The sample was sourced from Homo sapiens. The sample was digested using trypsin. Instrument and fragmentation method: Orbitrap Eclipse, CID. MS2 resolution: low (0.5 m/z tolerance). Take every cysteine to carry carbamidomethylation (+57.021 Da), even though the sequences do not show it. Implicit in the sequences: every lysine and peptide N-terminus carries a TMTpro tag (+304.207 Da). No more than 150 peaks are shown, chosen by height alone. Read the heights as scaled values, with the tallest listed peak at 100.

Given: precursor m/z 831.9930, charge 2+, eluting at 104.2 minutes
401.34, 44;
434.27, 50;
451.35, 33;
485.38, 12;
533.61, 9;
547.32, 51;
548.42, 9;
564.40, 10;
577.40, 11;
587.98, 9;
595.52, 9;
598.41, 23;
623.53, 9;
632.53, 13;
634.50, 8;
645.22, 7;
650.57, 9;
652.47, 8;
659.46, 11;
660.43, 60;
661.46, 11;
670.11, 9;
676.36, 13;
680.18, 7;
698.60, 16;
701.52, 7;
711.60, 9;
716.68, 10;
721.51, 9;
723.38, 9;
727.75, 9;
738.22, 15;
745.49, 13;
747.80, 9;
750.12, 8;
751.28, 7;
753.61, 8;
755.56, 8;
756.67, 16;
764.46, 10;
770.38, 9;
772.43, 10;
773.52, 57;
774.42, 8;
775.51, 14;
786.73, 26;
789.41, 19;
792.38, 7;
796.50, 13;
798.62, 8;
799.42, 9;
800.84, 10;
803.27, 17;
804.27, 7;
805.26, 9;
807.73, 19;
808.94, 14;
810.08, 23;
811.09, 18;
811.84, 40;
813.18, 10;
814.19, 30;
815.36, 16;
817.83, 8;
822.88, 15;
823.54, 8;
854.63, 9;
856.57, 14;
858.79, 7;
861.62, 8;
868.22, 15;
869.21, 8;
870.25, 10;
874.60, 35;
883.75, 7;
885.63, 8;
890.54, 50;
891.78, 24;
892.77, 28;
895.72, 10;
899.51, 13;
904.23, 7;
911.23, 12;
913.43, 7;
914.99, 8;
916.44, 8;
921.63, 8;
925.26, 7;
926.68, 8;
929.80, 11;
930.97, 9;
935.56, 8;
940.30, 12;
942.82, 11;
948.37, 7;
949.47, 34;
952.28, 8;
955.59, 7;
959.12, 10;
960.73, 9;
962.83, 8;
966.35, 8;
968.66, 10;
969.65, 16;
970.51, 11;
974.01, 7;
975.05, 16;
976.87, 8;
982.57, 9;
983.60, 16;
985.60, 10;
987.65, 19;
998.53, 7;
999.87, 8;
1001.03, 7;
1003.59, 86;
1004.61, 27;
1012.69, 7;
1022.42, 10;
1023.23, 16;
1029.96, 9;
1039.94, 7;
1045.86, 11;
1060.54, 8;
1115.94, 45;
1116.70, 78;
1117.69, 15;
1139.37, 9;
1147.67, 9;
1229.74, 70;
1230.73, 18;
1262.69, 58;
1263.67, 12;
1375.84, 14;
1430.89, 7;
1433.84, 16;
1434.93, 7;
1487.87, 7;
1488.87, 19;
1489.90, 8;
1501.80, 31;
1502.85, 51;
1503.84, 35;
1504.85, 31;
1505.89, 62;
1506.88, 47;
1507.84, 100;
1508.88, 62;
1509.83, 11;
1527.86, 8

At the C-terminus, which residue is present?
The residue is arginine (R).

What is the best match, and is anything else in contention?
ELILTLCDLIR
Est. probability: 99%

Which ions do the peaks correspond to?
y3 401.34; b1 434.27; b2 547.32; b2 M+1 548.42; a3 632.53; b3 660.43; b3 M+1 661.46; y5 676.36; a4 745.49; b4-H2O 755.56; y6-NH3 772.43; b4 773.52; b4 M+1 774.42; y6 789.41; b5-H2O 856.57; b5 874.60; y7 890.54; b6-H2O 969.65; b6-H2O M+1 970.51; y8-H2O 985.60; b6 987.65; y8 1003.59; y8 M+1 1004.61; y9 1116.70; y9 M+1 1117.69; b7 1147.67; y10 1229.74; y10 M+1 1230.73; b8 1262.69; b8 M+1 1263.67; b9 1375.84; b10 1488.87; b10 M+1 1489.90

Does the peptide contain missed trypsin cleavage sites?
The peptide contains none.

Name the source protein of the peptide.
Enoyl-[acyl-carrier-protein] reductase, mitochondrial (MECR, Q9BV79), residues 326 to 336.